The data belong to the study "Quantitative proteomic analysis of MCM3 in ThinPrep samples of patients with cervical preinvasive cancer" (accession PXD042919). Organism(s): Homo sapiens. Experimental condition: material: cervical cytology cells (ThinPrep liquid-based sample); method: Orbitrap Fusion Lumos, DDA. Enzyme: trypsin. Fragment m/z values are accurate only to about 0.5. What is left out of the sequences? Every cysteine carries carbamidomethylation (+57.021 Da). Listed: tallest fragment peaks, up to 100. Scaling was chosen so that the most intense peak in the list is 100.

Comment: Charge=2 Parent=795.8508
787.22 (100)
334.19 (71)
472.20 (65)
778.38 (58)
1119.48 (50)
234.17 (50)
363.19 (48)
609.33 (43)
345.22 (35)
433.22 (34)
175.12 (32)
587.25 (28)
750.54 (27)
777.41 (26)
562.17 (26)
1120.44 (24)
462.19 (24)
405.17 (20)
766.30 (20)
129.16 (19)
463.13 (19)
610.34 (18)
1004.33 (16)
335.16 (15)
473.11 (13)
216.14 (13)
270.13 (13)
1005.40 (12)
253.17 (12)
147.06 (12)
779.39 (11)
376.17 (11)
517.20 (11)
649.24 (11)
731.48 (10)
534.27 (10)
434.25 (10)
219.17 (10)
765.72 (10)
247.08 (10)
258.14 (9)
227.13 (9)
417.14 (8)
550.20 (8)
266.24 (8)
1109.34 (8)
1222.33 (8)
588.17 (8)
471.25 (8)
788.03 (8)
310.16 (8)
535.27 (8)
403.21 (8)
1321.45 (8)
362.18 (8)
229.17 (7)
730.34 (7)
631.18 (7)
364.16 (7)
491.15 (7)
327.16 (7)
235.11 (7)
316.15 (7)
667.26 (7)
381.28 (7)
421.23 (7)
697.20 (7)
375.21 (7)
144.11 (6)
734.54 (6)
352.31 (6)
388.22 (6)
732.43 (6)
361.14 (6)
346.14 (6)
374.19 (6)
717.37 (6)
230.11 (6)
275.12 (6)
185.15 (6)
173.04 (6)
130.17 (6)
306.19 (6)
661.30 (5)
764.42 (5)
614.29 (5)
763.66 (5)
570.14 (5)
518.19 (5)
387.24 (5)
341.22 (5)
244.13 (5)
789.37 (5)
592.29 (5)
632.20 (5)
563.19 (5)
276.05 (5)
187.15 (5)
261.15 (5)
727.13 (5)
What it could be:
1. IRVLCCSDDHCR - almost certain, 99%
Calculated mass: 1589.6861 Da
Error: +0.6 ppm
Protein match: Mucin-5B (MUC5B, Q9HC84)
Protein positions: 1593-1604
Species: Homo sapiens
Peak labels: y(1) = 175.12, b(2)-NH3 = 253.17, b(2) = 270.13, y(2) = 335.16, a(3) = 341.22, b(3)-NH3 = 352.31, y(3) = 472.20, y(3) isotope = 473.11, y(4)-NH3 = 570.14, y(4) = 587.25, y(4) isotope = 588.17, a(5) = 614.29, y(10)++ = 661.30, parent-H2O++ = 787.22, y(6) = 789.37, b(8) = 1004.33, b(8) isotope = 1005.40, y(8) = 1109.34, b(9) = 1119.48, b(9) isotope = 1120.44, y(9) = 1222.33, y(10) = 1321.45